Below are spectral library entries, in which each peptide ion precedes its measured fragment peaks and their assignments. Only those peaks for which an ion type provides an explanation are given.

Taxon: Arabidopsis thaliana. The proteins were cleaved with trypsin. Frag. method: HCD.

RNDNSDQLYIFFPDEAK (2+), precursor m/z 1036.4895
218.150	24	y(2)
342.130	39	internal PDE
347.196	23	y(3)
413.163	27	internal PDEA
559.273	100	y(5)
702.282	52	b(6)
706.338	44	y(6)
854.396	17	b(14)-H2O^2+
943.419	53	b(8)
1106.479	63	b(9)
1191.574	46	a(10)
1219.568	45	b(10)
1338.643	41	a(11)
1366.638	53	b(11)
1513.704	64	b(12)
1725.773	19	b(14)
Confidence in the match: secure

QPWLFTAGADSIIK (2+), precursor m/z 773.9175
130.086	13	y(1)-NH3
147.113	20	y(1)
159.091	56	imm. W
208.108	24	b(2)-H2O
209.092	6	b(2)-NH3
260.197	20	y(2)
284.140	7	internal PW
373.283	7	y(3)
395.172	100	b(3)-NH3
412.202	7	b(3)
460.313	21	y(4)
508.257	13	b(4)-NH3
703.397	22	y(7)
764.916	17	p-H2O^2+
765.408	16	p-NH3^2+
858.448	10	y(9)-NH3
875.482	36	y(9)
883.434	11	b(8)-H2O
954.476	7	b(9)-H2O
1022.551	37	y(10)
1069.504	24	b(10)-H2O
1135.647	8	y(11)
1156.535	27	b(11)-H2O
1269.630	18	b(12)-H2O
1321.719	11	y(12)
Confidence in the match: secure

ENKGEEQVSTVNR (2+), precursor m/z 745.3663
175.119	9	y(1)
226.082	7	b(2)-H2O
227.066	2	b(2)-NH3
243.145	4	internal NK
244.094	3	b(2)
272.135	4	y(2)-NH3
289.163	4	y(2)
354.179	3	b(3)-H2O
411.199	9	b(4)-H2O
429.210	5	b(4)
489.279	8	y(4)
540.247	5	b(5)-H2O
576.311	31	y(5)
614.821	3	y(11)-H2O^2+
615.308	4	y(11)-NH3^2+
623.825	22	y(11)^2+
675.380	24	y(6)
680.843	5	y(12)^2+
736.362	22	p-H2O^2+
786.417	6	y(7)-NH3
803.436	26	y(7)
932.479	42	y(8)
1044.499	4	y(9)-NH3
1061.520	23	y(9)
1100.543	7	y(10)-H2O
1118.543	100	y(10)
1246.637	7	y(11)
Confidence in the match: secure

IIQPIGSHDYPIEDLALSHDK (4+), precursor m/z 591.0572
199.180	100	a(2)
227.176	39	b(2)
399.198	41	y(3)
486.233	77	y(4)
599.315	81	y(5)
670.353	86	y(6)
783.429	44	y(7)
898.458	63	y(8)
1009.494	33	y(9)-H2O
1027.513	81	y(9)
1140.576	24	y(10)
1237.624	42	y(11)
Confidence in the match: secure